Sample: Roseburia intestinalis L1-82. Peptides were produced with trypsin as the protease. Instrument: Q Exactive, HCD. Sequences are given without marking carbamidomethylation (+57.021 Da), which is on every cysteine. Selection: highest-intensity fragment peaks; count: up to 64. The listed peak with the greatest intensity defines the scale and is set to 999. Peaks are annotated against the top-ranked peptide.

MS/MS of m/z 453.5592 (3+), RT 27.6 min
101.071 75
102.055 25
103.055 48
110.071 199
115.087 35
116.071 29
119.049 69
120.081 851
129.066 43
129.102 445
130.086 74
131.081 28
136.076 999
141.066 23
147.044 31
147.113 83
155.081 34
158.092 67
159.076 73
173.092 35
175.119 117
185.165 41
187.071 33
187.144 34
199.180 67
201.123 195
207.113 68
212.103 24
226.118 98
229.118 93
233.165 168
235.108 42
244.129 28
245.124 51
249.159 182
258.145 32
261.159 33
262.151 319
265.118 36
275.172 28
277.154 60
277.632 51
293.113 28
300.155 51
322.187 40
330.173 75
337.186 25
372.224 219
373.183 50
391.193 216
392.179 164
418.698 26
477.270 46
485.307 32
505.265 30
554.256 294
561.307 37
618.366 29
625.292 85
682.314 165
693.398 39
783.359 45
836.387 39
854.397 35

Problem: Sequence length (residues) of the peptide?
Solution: Residue count: 12.

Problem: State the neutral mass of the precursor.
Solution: The calculation (m/z − 1.00728) × 3 returns 1357.656 Da.

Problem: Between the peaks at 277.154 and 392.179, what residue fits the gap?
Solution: Peak-to-peak difference 115.025; matches aspartate (D), residue mass 115.027.

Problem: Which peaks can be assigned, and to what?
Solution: 175.119 y1 +R | 262.151 y2 +S | 391.193 y3 +E | 554.256 y4 +Y | 277.632 y4++ | 625.292 y5 +A | 682.314 y6 +G | 783.359 y7 +T | 854.397 y8 +A | 277.154 b2 +YI | 392.179 b3 +D | 505.265 b4 +I | 158.092 y1-NH3 | 245.124 y2-NH3 | 373.183 y3-H2O | 836.387 y8-H2O | 418.698 y8-H2O++ | 249.159 a2 | 477.270 a4 | 101.071 int. GA-CO | 129.066 int. GA | 131.081 int. TG-CO | 141.066 int. TG-H2O | 155.081 int. AT-H2O | 159.076 int. TG | 173.092 int. AT | 201.123 int. ID-CO | 207.113 int. AY-CO | 229.118 int. ID | 235.108 int. AY | 265.118 int. YE-CO | 293.113 int. YE | 300.155 int. DIA | 102.055 Imm-E | 136.076 Imm-Y

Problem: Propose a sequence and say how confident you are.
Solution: YIDIATGAYESR - very strong, 99%

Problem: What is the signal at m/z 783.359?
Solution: The ion y7 accounts for m/z 783.359: the last 7 residues (TGAYESR), charge 1+.

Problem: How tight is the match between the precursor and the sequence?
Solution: Taking 453.5577 as the calculated m/z, the error equals +3.2 ppm.

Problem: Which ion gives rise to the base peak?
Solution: The ion at m/z 136.076 is Imm-Y, corresponding to the immonium ion of tyrosine.